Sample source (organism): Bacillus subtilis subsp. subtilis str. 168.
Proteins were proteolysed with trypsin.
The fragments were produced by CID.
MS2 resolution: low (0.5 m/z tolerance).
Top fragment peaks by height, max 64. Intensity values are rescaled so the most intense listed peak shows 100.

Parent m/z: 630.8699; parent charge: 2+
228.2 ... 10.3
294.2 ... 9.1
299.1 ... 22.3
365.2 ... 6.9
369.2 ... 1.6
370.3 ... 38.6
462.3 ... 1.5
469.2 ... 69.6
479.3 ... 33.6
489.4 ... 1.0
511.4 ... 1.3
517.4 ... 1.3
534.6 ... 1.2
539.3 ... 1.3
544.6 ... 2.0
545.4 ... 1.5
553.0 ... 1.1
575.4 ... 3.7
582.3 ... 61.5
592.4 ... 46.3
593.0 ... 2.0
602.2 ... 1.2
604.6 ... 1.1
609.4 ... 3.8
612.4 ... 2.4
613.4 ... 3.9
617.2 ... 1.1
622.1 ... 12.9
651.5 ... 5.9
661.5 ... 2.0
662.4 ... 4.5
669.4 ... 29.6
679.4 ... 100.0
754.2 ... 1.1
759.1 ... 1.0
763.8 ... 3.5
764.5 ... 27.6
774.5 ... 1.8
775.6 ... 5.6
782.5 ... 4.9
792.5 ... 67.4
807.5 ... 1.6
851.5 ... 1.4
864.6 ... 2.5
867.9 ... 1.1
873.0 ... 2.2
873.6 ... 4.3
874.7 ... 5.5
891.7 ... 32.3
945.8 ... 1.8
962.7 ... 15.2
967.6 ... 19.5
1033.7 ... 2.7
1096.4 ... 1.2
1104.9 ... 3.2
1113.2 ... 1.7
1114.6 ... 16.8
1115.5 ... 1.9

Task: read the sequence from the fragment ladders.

Precursor at m/z 630.8699 and 2+, hence neutral mass 1259.725 Da.

y series | from C-terminus | start H2O + H+ (19.018):
y2 294.2: +275.2 = a gap that could be C(+57.02) + D, or F + K/Q, or K/Q + M(+15.99)
y3 365.2: +71.0 = A
y4 479.3: +114.1 = N
y5 592.4: +113.1 = L/I
y6 679.4: +87.0 = S
y7 792.5: +113.1 = L/I
y8 891.7: +99.2 = V
y9 962.7: +71.0 = A
y10 1033.7: +71.0 = A
Final y -> MH+: 227.0 = a gap that could be A + R, or K/Q + V, or L/I + N

The b ladder begins at 1.007 (a proton) and is read from the N-terminus:
b2 228.2: +227.2 = a gap that could be A + R, or K/Q + V, or L/I + N
b3 299.1: +70.9 = A
b4 370.3: +71.2 = A
b5 469.2: +98.9 = V
b6 582.3: +113.1 = L/I
b7 669.4: +87.1 = S
b8 782.5: +113.1 = L/I
b10 967.6: +185.1 = a gap that could be A + N, or G + K/Q
b11 1114.6: +147.0 = F
From the last b ion to the whole peptide (MH+ - H2O): 128.1 = K/Q

What the steps support is {227.2}AAVLSLNAF(K/Q); they leave the rest open. Leu and Ile weigh the same, so both are written L.

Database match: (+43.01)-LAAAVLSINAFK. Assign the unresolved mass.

227.2 Da is (+43.01)-LA, whose residues add up to 227.127.
Calculated mass 1259.724 Da; observed 1259.725 Da.

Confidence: 90%
Annotated peaks: 679.4 = y6, 469.2 = b5, 792.5 = y7, 582.3 = b6, 592.4 = y5, 370.3 = b4, 479.3 = y4, 891.7 = y8, 669.4 = b7, 764.5 = b8-H2O, 299.1 = b3, 967.6 = b10, 1114.6 = b11, 962.7 = y9, 622.1 = prec-H2O++, 228.2 = b2, 294.2 = y2, 365.2 = y3, 651.5 = b7-H2O, 775.6 = y7-NH3, 782.5 = b8, 662.4 = y6-NH3, 873.6 = y8-H2O, 575.4 = y5-NH3, 1033.7 = y10, 661.5 = y6-H2O, 1115.5 = b11 isotope